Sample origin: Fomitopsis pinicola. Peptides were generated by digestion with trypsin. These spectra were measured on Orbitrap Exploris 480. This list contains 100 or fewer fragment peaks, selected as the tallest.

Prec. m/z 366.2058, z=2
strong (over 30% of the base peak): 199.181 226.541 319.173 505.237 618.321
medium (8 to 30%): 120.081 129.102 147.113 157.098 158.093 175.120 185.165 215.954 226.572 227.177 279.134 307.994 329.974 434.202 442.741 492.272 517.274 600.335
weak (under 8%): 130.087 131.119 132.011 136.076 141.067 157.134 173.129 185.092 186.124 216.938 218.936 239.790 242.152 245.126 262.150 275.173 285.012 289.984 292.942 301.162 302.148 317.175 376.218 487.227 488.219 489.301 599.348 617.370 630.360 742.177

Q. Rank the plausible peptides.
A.
* LLADGSR - 0.99

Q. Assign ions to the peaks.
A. y1-17 (158.093); y1 (175.120); a2 (199.181); b2 (227.177); y2-17 (245.126); y2 (262.150); y3-18 (301.162); y3-17 (302.148); y3 (319.173); y4 (434.202); y5-18 (487.227); y5 (505.237); y6 (618.321)

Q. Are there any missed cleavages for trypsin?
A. None were missed.

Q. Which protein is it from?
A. fumarate hydratase (FOMPIDRAFT_1021913, S8EGJ3, Fomitopsis schrenkii), residues 378 to 384.